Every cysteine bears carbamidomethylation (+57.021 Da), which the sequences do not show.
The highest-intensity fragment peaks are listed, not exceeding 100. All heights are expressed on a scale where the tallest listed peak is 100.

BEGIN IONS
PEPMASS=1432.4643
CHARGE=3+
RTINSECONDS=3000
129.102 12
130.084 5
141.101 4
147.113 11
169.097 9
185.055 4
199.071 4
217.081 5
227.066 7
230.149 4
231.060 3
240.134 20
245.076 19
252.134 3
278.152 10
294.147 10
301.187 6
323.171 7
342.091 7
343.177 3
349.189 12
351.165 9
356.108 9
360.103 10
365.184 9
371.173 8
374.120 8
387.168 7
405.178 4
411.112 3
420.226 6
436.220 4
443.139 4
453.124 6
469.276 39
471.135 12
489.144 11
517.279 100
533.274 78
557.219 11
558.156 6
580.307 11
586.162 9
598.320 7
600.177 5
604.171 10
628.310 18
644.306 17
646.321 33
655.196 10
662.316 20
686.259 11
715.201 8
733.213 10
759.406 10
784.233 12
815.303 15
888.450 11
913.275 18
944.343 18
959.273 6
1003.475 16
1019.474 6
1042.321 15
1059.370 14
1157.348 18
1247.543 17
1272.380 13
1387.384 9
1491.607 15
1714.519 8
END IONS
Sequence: KEDS(+79.97)DEEEDDDS(+79.97)EEDEEDDEDEDEDEDEIEPAAM(+15.99)K
Confidence: 90%
Calculated monoisotopic mass: 4294.3633 Da
Precursor error: +1.8 ppm
Intensity explained: 51%
Bonds covered: 13 of 34
Organism: Homo sapiens
Precursor neutral mass: 4294.371 Da
Order taken from the database: K1-D5, D11-E26, D27-I29
Fragment ions: y1-H2O = 129.10 | y1-NH3 = 130.08 | y1 = 147.11 | a2 = 230.15 | b2-H2O = 240.13 | y2 = 294.15 | y3-CH4SO = 301.19 | EDD-H2O internal = 342.09 | DEE-H2O internal = 356.11 | EDD internal = 360.10 | y3 = 365.18 | DEE internal = 374.12 | PAAM(+15.99) internal = 387.17 | y4 = 436.22 | y5-CH4SO = 469.28 | EEDD internal = 489.14 | y5 = 533.27 | b5-H3PO4 = 557.22 | y6-CH4SO = 598.32 | y6-H2O = 644.31 | b5 = 655.20 | y6 = 662.32 | b6-H3PO4 = 686.26 | b6 = 784.23 | b7-H3PO4 = 815.30 | b7 = 913.28 | b8-H3PO4 = 944.34 | y9 = 1019.47 | b8 = 1042.32 | b9-H3PO4 = 1059.37 | b9 = 1157.35 | b10 = 1272.38 | b14-H3PO4 = 1714.52

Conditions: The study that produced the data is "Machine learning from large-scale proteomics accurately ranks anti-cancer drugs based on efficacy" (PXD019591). In terms of species, the sample is from Homo sapiens. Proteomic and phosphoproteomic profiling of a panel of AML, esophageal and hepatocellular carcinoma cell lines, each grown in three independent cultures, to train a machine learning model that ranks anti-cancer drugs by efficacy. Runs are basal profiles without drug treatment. Sample conditions: material: cancer cell line. Protein digestion was performed with trypsin. These spectra were measured on Q Exactive Plus.